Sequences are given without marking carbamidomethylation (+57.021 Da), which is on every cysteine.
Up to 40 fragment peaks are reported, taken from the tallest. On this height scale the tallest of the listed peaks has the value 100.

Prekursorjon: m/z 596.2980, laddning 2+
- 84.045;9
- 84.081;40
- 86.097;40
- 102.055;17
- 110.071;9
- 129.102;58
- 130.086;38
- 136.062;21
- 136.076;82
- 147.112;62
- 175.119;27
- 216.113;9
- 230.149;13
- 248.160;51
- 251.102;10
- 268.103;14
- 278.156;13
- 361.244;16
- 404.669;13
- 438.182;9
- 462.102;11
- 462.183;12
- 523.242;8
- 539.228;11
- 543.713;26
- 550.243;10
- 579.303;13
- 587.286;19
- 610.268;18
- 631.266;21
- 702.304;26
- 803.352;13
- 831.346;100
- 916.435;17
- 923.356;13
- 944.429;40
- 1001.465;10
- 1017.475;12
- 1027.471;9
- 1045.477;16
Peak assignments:
m/z 84.05: immonium E-H2O
m/z 84.08: immonium K-NH3
m/z 86.10: immonium L/I
m/z 102.06: immonium E
m/z 129.10: y(1)-H2O
m/z 130.09: y(1)-NH3
m/z 147.11: y(1)
m/z 230.15: y(2)-H2O
m/z 248.16: y(2)
m/z 361.24: y(3)
m/z 523.24: b(9)²⁺
m/z 587.29: parent-H2O²⁺
m/z 631.27: b(5)
m/z 702.30: b(6)
m/z 803.35: a(7)
m/z 831.35: b(7)
m/z 916.44: a(8)
m/z 944.43: b(8)
m/z 1017.48: y(9)-H2O
m/z 1027.47: b(9)-H2O
m/z 1045.48: b(9)
Ranked matches:
#1 REESEAELTK [0.99]
PTMs: none
Molecular formula: C48H82N14O21
Mass error: +3.0 ppm
Bond coverage: 5 of 9
Protein's organism: Mus musculus
Measured neutral mass: 1190.581 Da

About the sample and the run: The sample material stems from Mus musculus. Sample details: genotype: wild type. Protease for the digest: trypsin. Acquired on Q Exactive Plus with HCD.